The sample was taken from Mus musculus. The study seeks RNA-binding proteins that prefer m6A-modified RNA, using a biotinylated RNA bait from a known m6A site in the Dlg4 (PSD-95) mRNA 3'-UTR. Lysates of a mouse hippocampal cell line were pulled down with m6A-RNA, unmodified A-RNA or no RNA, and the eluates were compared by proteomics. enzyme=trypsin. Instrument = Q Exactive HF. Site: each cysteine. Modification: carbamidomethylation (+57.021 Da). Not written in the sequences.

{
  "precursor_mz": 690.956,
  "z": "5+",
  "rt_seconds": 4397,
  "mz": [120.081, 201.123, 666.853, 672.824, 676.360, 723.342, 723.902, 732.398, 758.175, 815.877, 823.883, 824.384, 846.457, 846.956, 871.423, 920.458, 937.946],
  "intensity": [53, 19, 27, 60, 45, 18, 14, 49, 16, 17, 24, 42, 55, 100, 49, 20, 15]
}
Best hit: KRPSAEHSLSIGSLLDISNTPESSIHYGETPK, possible, 60%
Precursor neutral mass: 3449.744 Da
Fragment ions: [(201.12, "SL internal"), (666.85, "b(13)-H2O++"), (672.82, "y(12)++"), (723.34, "y(13)++"), (732.40, "b(14)++"), (823.88, "y(15)++"), (824.38, "y(15)++ 13C"), (846.46, "b(16)++"), (846.96, "b(16)++ 13C"), (871.42, "y(16)-H2O++"), (937.95, "y(17)++")]